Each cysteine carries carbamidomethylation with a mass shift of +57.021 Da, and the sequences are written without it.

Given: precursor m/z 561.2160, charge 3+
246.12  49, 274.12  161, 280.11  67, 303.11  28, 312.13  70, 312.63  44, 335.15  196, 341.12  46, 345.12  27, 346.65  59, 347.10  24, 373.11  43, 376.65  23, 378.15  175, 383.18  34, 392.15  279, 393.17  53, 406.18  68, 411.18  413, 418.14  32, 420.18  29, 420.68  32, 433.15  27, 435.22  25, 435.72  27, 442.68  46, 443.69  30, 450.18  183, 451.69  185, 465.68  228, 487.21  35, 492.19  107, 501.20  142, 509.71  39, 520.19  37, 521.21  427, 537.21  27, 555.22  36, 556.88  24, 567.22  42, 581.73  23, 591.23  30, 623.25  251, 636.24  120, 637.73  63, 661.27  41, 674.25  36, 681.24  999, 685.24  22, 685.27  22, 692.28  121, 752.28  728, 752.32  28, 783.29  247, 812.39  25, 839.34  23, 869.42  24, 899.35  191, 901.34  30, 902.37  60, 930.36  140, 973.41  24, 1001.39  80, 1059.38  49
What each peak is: no ion series assigned
Rank 1: unidentified
Measured neutral mass: 1680.626 Da

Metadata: Biological source: Adineta vaga. Sample details: material: whole animal soluble protein extract. Proteins were cut into peptides with trypsin. Measurements were performed with timsTOF Pro as the instrument.